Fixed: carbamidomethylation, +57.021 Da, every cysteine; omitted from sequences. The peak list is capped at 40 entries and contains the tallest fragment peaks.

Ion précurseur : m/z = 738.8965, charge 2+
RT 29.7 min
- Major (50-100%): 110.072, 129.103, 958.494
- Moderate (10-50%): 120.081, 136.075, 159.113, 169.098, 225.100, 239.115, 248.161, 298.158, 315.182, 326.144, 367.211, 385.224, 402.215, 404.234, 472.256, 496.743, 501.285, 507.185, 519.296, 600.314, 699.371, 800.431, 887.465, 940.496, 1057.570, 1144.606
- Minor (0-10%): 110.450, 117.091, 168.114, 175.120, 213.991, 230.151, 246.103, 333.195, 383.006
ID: KGFSVASTVQSHTK
Match confidence: 99%
Molecular formula: C64H105N19O21
Theoretical neutral mass: 1475.7732 Da
Error: +3.5 ppm
Bonds covered: 9 of 13
Observed mass: 1475.778 Da
Ion assignments: 958.494 -> y9 | 129.103 -> y1-H2O | 110.072 -> immonium H | 248.161 -> y2 | 501.285 -> b5-H2O | 887.465 -> y8 | 367.211 -> y3-H2O | 1144.606 -> y11 | 940.496 -> y9-H2O | 402.215 -> b4-H2O | 519.296 -> b5 | 1057.570 -> y10 | 169.098 -> b2-NH3 | 472.256 -> y4 | 120.081 -> immonium F | 239.115 -> internal-HT | 385.224 -> y3 | 800.431 -> y7 | 315.182 -> b3-H2O | 225.100 -> internal-SH | 600.314 -> y5 | 168.114 -> b2-H2O | 333.195 -> b3 | 230.151 -> y2-H2O

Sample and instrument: The material is from Homo sapiens. Dissociation method: HCD.